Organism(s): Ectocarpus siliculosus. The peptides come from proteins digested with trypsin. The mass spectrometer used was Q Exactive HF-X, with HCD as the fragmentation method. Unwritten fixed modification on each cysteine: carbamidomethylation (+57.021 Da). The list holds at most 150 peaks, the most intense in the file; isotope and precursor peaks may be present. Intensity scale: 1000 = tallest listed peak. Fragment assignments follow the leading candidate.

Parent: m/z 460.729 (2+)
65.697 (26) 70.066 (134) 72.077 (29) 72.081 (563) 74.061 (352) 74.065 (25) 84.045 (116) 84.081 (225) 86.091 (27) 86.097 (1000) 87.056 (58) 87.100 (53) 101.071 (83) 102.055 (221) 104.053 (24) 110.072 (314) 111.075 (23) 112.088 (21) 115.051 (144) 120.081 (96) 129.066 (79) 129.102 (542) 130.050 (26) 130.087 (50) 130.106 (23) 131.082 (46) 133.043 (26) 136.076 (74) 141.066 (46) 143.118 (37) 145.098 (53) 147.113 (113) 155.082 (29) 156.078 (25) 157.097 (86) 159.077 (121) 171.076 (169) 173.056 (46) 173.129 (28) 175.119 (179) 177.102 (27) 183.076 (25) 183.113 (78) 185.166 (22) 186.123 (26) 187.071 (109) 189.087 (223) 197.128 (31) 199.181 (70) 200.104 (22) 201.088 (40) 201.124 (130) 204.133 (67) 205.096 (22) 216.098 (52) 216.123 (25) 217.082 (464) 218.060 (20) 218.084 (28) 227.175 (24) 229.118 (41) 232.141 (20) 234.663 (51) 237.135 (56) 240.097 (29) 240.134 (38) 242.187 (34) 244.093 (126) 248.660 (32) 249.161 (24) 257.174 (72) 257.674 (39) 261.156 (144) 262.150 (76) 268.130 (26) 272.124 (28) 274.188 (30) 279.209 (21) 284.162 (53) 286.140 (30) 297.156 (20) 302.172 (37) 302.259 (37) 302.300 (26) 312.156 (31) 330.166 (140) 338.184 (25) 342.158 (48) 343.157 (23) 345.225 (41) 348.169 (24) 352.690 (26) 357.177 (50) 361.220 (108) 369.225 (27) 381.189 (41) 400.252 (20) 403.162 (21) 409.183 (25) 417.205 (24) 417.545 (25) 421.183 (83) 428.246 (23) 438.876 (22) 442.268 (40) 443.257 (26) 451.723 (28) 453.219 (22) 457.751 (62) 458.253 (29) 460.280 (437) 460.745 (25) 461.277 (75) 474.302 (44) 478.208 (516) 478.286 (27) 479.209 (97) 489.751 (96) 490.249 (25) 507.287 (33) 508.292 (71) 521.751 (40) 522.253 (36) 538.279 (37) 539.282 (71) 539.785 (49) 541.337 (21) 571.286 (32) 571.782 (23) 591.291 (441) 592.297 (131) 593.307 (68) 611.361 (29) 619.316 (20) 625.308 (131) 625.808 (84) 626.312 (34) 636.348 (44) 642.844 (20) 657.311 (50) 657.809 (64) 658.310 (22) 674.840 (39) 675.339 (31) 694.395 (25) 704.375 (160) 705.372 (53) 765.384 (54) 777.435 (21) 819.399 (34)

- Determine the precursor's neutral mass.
  919.443 Da, found by subtracting 1.00728 from the m/z and multiplying the difference by 2.

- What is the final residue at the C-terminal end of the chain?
  Lysine [K].

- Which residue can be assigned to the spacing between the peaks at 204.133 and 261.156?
  Between the peaks lies a gap of 57.023, matching glycine (G), for which the residue mass is 57.021.

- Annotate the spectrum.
  147.113: y1 +K, 204.133: y2 +G, 261.156: y3 +G, 421.183: y4 +C, 478.208: y5 +G, 591.291: y6 +L, 704.375: y7 +I, 352.690: y7 2+, 819.399: y8 +D, 217.082: b2 +TD, 330.166: b3 +I, 129.102: y1-H2O, 130.087: y1-NH3, 186.123: y2-H2O, 312.156: b3-H2O, 74.061: a1, 189.087: a2, 302.172: a3, 451.723: p-H2O 2+, 84.081: imm K-NH3, 86.097: imm L/I, 133.043: imm C(cam), 87.100: imm L/I isotope, 130.106: y1-H2O isotope, 218.084: b2 isotope, 479.209: y5 isotope, 592.297: y6 isotope, 705.372: y7 isotope

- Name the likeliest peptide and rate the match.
    TDILGCGGK [99%]
Looks chimeric with: LKEAVTGGEVGDVHM[+15.9949]M[+15.9949]HIVSR/5 at m/z 460.23, with 175.119: y1, 242.187: b2, 262.150: y2, 361.220: y3, 442.268: b4, 474.302: y4, 541.337: b5, 611.361: y5